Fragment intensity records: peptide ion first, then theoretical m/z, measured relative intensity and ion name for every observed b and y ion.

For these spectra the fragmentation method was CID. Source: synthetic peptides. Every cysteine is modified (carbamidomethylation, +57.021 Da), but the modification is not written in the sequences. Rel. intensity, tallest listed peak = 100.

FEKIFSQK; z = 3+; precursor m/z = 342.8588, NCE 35
147.113	15	y(1)
181.605	3	y(3)++
255.140	29	y(4)++
259.652	4	b(4)++
275.171	6	y(2)
277.118	26	b(2)
311.682	8	y(5)++
333.186	31	b(5)++
362.203	74	y(3)
375.729	76	y(6)++
376.703	29	b(6)++
405.213	12	b(3)
440.250	100	y(7)++
440.732	55	b(7)++
509.272	42	y(4)
518.297	16	b(4)
622.356	16	y(5)
665.366	2	b(5)

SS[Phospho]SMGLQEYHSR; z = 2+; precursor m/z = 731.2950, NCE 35
255.038	4	b(2)
262.151	24	y(2)
342.070	5	b(3)
399.210	51	y(3)
410.191	1	y(6)++
466.733	3	y(7)++
473.110	2	b(4)
495.244	20	y(8)++
530.132	2	b(5)
560.764	100	y(9)++
562.273	62	y(4)
600.723	4	b(10)++
604.280	94	y(10)++
643.216	4	b(6)
644.239	3	b(11)++
687.779	3	y(11)++
691.316	79	y(5)
771.274	2	b(7)
819.374	90	y(6)
900.317	5	b(8)
932.458	21	y(7)
989.480	88	y(8)
1063.380	1	b(9)
1120.520	14	y(9)
1200.439	22	b(10)
1207.552	1	y(10)
1287.471	4	b(11)

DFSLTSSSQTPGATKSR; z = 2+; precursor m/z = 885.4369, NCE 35
262.151	1	y(2)
263.103	3	b(2)
350.135	5	b(3)
390.246	4	y(3)
463.219	2	b(4)
473.259	3	y(9)++
491.294	13	y(4)
516.775	1	y(10)++
560.291	4	y(11)++
562.331	2	y(5)
564.266	3	b(5)
603.807	4	y(12)++
619.352	6	y(6)
651.298	2	b(6)
654.331	21	y(13)++
710.873	16	y(14)++
716.405	100	y(7)
738.330	3	b(7)
754.865	22	b(15)++
798.381	3	b(16)++
817.453	33	y(8)
825.362	4	b(8)
827.923	92	y(16)++
945.511	14	y(9)
953.421	2	b(9)
1032.543	27	y(10)
1054.469	10	b(10)
1119.575	46	y(11)
1151.521	1	b(11)
1206.607	35	y(12)
1208.543	2	b(12)
1279.580	2	b(13)
1307.655	24	y(13)
1420.739	2	y(14)
1595.755	2	b(16)

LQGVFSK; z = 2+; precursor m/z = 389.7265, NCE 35
234.145	1	y(2)
242.150	36	b(2)
299.171	2	b(3)
333.184	4	y(6)++
381.213	32	y(3)
480.282	2	y(4)
537.303	100	y(5)
665.362	8	y(6)

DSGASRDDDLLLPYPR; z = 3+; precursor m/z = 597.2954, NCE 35
266.648	11	y(4)++
272.172	2	y(2)
323.190	10	y(5)++
379.732	1	y(6)++
435.235	4	y(3)
516.715	9	b(10)++
532.288	100	y(4)
551.301	2	y(9)++
573.257	27	b(11)++
574.258	19	b(6)
629.799	63	b(12)++
645.372	16	y(5)
678.326	2	b(13)++
730.381	2	y(12)++
758.456	14	y(6)
759.857	8	b(14)++
794.410	3	y(14)++
804.312	1	b(8)
837.926	2	y(15)++
1032.423	5	b(10)
1145.507	11	b(11)
1258.591	3	b(12)

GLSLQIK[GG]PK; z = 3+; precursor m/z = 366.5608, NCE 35
171.113	12	b(2)
244.166	33	y(2)
258.145	1	b(3)
300.197	2	y(4)++
420.769	4	y(6)++
427.758	8	b(7)++
464.285	100	y(7)++
486.303	4	y(3)
499.287	2	b(5)
599.388	3	y(4)
612.372	1	b(6)
727.446	2	y(5)

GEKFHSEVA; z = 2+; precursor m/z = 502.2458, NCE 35
187.071	5	b(2)
189.123	8	y(2)
315.166	2	b(3)
343.666	1	b(6)++
405.198	4	y(4)
408.188	18	b(7)++
409.214	12	y(7)++
457.722	100	b(8)++
462.235	3	b(4)
473.735	2	y(8)++
542.257	4	y(5)
599.294	15	b(5)
686.326	3	b(6)
689.325	5	y(6)
815.368	12	b(7)
817.420	4	y(7)
914.437	1	b(8)

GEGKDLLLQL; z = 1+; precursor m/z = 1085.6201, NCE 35
372.188	2	b(4)
487.215	6	b(5)
599.413	3	y(5)
600.299	19	b(6)
713.383	52	b(7)
826.467	100	b(8)
842.535	1	y(7)
899.556	23	y(8)
954.525	88	b(9)

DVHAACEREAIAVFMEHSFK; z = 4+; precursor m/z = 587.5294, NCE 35
215.103	1	b(2)
259.640	2	y(4)++
294.181	2	y(2)
313.808	1	b(8)+++
324.161	1	y(5)++
342.169	1	y(8)+++
352.162	5	b(3)
381.213	4	y(3)
389.681	4	y(6)++
403.543	1	y(10)+++
423.199	3	b(4)
427.222	1	y(11)+++
441.875	2	b(12)+++
463.215	13	y(7)++
470.209	2	b(8)++
474.898	2	b(13)+++
494.236	3	b(5)
512.750	7	y(8)++
518.272	8	y(4)
522.270	5	y(13)+++
523.921	2	b(14)+++
534.730	100	b(9)++
548.268	3	y(9)++
565.284	7	y(14)+++
567.601	6	b(15)+++
570.249	22	b(10)++
604.810	12	y(10)++
610.615	2	b(16)+++
618.627	4	y(15)+++
626.791	20	b(11)++
640.329	3	y(11)++
642.306	5	y(16)+++
647.315	15	y(5)
654.266	5	b(6)
656.301	7	b(17)+++
662.309	38	b(12)++
665.985	26	y(17)+++
685.312	9	b(18)+++
704.850	4	y(12)++
711.843	45	b(13)++
734.335	4	b(19)+++
778.355	18	y(6)
783.309	4	b(7)
785.378	9	b(14)++
915.419	2	b(16)++
925.424	13	y(7)
927.437	4	y(15)++
1024.492	2	y(8)
1027.465	1	b(18)++

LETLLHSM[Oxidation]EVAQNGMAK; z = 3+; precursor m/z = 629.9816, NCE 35
243.134	6	b(2)
344.182	1	b(3)
360.179	1	y(7)++
406.212	2	y(4)
409.713	1	y(8)++
520.255	4	y(5)
535.763	6	b(9)++
585.297	10	b(10)++
591.268	2	y(11)++
620.816	4	b(11)++
648.313	7	y(6)
659.798	5	y(12)++
684.845	2	b(12)++
707.409	2	b(6)
716.340	9	y(13)++
719.350	19	y(7)
772.882	7	y(14)++
818.419	3	y(8)
823.405	100	y(15)++
871.416	2	b(16)++
887.927	9	y(16)++
947.461	2	y(9)
1070.519	2	b(9)

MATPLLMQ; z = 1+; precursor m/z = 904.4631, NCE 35
278.117	2	y(2)
391.201	2	y(3)
514.269	6	b(5)
601.338	100	y(5)
627.353	46	b(6)
702.385	25	y(6)
758.394	81	b(7)
773.423	3	y(7)

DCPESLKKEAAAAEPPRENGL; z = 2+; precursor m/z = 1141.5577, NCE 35
579.777	1	b(10)++
588.310	5	y(5)
589.192	3	b(5)
598.307	1	y(12)++
615.295	3	b(11)++
685.363	4	y(6)
686.332	1	b(13)++
702.276	4	b(6)
782.416	100	y(7)
799.380	4	b(15)++
830.371	4	b(7)
890.981	4	y(17)++
911.458	11	y(8)
925.957	4	b(17)++
955.503	7	y(18)++
958.466	8	b(8)
982.495	16	y(9)
990.478	5	b(18)++
1004.029	20	y(19)++
1047.500	7	b(19)++
1053.532	16	y(10)
1076.010	60	b(20)++
1084.044	84	y(20)++
1087.509	9	b(9)
1124.569	25	y(11)
1158.546	5	b(10)
1195.607	17	y(12)
1229.583	7	b(11)
1300.620	5	b(12)
1324.649	17	y(13)
1371.657	9	b(13)
1452.744	21	y(14)
1500.700	40	b(14)
1580.839	8	y(15)
1780.955	1	y(17)